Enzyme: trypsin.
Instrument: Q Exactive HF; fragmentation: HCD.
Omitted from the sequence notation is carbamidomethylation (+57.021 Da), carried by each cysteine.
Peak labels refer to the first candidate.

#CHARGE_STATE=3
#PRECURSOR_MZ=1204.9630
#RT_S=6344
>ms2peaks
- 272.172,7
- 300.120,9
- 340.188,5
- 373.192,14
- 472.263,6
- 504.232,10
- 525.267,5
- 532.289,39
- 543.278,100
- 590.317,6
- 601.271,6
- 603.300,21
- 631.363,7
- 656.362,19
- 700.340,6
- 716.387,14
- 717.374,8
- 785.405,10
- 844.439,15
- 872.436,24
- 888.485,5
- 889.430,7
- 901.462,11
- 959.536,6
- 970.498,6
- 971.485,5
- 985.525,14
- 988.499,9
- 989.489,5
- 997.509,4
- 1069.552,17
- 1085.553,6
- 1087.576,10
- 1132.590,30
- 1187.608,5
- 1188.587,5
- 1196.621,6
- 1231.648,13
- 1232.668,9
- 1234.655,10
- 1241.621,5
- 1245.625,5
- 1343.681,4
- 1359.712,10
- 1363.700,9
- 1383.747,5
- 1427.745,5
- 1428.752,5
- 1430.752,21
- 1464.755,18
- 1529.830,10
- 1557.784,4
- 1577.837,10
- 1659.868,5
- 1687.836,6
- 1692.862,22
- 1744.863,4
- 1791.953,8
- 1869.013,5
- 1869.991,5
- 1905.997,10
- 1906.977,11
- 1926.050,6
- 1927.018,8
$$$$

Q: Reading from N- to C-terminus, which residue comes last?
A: Lysine, K.

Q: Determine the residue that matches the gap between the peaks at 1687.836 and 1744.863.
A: The spacing comes out at 57.027. That corresponds to glycine (G), residue mass 57.021.

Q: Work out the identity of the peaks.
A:
* 543.28 = y5
* 656.36 = y6 +I
* 785.41 = y7 +E
* 872.44 = y8 +S
* 985.53 = y9 +L
* 1132.59 = y10 +F
* 1231.65 = y11 +V
* 1359.71 = y12 +Q
* 1430.75 = y13 +A
* 1529.83 = y14 +V
* 1869.01 = y17 +PLE
* 1926.05 = y18 +G
* 373.19 = b3 +MLQ
* 504.23 = b4 +M
* 603.30 = b5 +V
* 716.39 = b6 +L
* 844.44 = b7 +Q
* 901.46 = b8 +G
* 988.50 = b9 +S
* 1087.58 = b10 +V
* 1245.63 = b12 +GT
* 1687.84 = b16
* 1744.86 = b17 +G
* 525.27 = y5-H2O
* 970.50 = b9-H2O
* 971.49 = b9-NH3
* 1069.55 = b10-H2O
* 1427.75 = b14-H2O
* 1659.87 = a16
* 300.12 = int PSD
* 340.19 = int PLE
* 1428.75 = b14-H2O isotope

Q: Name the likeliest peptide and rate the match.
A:
#1 MLQMVLQGSVGTTVNQGPLEVAQVFLSEIPSDPK (99%)

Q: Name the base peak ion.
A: m/z 543.278 corresponds to y5, i.e. the last 5 residues (PSDPK), charge 1+.